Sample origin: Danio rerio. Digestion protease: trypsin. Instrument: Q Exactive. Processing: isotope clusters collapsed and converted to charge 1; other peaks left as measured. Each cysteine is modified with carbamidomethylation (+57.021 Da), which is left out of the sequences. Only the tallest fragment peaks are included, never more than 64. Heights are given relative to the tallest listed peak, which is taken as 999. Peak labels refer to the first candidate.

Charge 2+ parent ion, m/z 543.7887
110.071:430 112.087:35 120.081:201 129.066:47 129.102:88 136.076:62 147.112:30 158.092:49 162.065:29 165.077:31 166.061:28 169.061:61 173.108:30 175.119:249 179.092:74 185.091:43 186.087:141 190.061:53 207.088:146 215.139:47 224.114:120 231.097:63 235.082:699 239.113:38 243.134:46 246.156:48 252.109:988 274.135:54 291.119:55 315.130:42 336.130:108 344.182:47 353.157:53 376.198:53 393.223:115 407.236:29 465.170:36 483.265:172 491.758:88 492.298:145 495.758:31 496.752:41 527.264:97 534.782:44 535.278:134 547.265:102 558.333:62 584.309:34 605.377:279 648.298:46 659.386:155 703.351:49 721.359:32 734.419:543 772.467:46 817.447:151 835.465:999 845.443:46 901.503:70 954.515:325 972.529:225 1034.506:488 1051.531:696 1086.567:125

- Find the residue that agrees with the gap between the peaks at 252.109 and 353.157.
  Gap: 101.048 | Match: threonine (T) | Residue mass: 101.048

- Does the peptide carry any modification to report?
  No, none to report.

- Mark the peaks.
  {"110.071": "imm(H)", "112.087": "imm(R-17)", "120.081": "imm(F)", "158.092": "y1-17", "175.119": "y1", "215.139": "internal EI-28", "224.114": "a2", "231.097": "internal TE", "235.082": "b2-17", "239.113": "internal HT", "243.134": "internal EI", "246.156": "y2", "252.109": "b2", "336.130": "b3-17", "344.182": "internal TEI", "353.157": "b3", "376.198": "y3-17", "393.223": "y3", "465.170": "b4-17", "534.782": "precursor-18^2+", "535.278": "precursor-17^2+", "605.377": "y5", "734.419": "y6", "835.465": "y7", "954.515": "y8-18", "972.529": "y8", "1086.567": "precursor"}

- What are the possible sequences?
  NHTEIVFAR (confident)

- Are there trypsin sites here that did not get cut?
  Missed cleavages: none.

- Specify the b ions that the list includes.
  b2 and b3.

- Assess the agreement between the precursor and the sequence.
  m/z calculated: 543.7882. Resulting error: +1.0 ppm.

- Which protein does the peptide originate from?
  Sodium/potassium-transporting ATPase subunit alpha (atp1a3b, Q4KMK4), residues 684 to 692 (shared; other genes: 2).